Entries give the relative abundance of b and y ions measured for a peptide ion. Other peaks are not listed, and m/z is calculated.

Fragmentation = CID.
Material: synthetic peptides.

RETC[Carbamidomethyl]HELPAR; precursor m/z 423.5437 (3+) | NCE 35
143.579	1	b2^2+
172.108	3	y3^2+
175.119	7	y1
194.103	1	b3^2+
246.156	2	y2
274.118	1	b4^2+
286.151	2	b2
293.171	1	y5^2+
343.209	95	y3
361.701	14	y6^2+
387.199	4	b3
407.169	100	b6^2+
441.716	2	y7^2+
456.293	52	y4
463.711	39	b7^2+
492.240	3	y8^2+
512.237	2	b8^2+
547.229	24	b4
556.761	1	y9^2+
585.336	37	y5
684.288	8	b5
722.394	2	y6
813.331	2	b6
882.425	1	y7
926.415	1	b7
983.473	1	y8
1112.515	1	y9

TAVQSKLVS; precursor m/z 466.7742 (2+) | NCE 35
173.092	8	b2
205.118	6	y2
267.168	1	y5^2+
272.160	8	b3
308.177	1	b6^2+
318.202	1	y3
331.198	1	y6^2+
364.719	14	b7^2+
380.732	32	y7^2+
400.219	29	b4
414.253	100	b8^2+
416.250	1	y8^2+
446.297	3	y4
487.251	2	b5
533.329	12	y5
615.346	6	b6
661.388	18	y6
728.430	44	b7
760.456	14	y7
827.499	29	b8
831.493	1	y8

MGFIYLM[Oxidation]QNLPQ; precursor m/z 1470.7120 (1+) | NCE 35
449.222	1	b4
471.256	1	y4
599.315	1	y5
612.285	1	b5
725.369	1	b6
746.350	1	y6
859.434	1	y7
872.404	2	b7
1000.463	4	b8
1022.498	1	y8
1114.506	11	b9
1135.582	1	y9
1227.590	100	b10
1282.650	1	y10
1324.643	2	b11
1339.672	1	y11

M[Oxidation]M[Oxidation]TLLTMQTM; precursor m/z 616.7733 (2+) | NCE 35
251.106	1	y2
295.078	3	b2
379.165	37	y3
396.126	100	b3
509.210	95	b4
510.205	78	y4
723.342	95	b6
724.337	26	y6
837.421	57	y7
854.382	3	b7
938.469	6	y8
1083.488	1	b9
1085.504	4	y9

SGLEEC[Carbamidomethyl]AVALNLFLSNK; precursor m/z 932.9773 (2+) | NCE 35
261.156	1	y2
348.188	14	y3
387.187	2	b4
461.272	15	y4
510.298	1	y9^2+
516.230	6	b5
608.340	24	y5
675.366	1	y12^2+
676.261	5	b6
721.424	14	y6
747.298	13	b7
804.409	3	y14^2+
835.467	57	y7
846.366	46	b8
860.951	2	y15^2+
889.461	4	y16^2+
917.403	25	b9
948.551	41	y8
1019.588	100	y9
1030.487	28	b10
1118.657	32	y10
1144.530	7	b11
1189.694	19	y11
1257.614	17	b12
1349.725	19	y12
1404.683	15	b13
1478.767	9	y13
1517.767	16	b14
1604.799	3	b15
1607.810	1	y14
1718.842	2	b16
1720.894	1	y15
1777.915	1	y16